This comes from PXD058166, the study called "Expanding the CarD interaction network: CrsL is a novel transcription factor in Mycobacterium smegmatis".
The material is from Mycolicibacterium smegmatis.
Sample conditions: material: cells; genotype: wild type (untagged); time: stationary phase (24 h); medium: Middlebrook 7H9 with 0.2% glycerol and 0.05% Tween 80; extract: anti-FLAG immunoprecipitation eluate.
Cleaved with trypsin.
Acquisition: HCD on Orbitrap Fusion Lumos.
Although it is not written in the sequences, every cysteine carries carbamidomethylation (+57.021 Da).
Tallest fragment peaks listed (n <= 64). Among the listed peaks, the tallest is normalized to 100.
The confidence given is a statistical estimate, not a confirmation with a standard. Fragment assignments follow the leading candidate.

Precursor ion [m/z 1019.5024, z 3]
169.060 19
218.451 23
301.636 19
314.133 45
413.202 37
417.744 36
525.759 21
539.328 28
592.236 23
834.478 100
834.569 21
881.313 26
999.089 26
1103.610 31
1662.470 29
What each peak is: b3-18 at 314.133, b4-18 at 413.202, y8^2+ at 417.744, y5 at 539.328, y8 at 834.478, y11 at 1103.610
Potential peptides:
  [Acetyl]-TSTVNPQSAQADSAPSPANSPATPPTPPGLR: possible
Precursor neutral mass: 3055.485 Da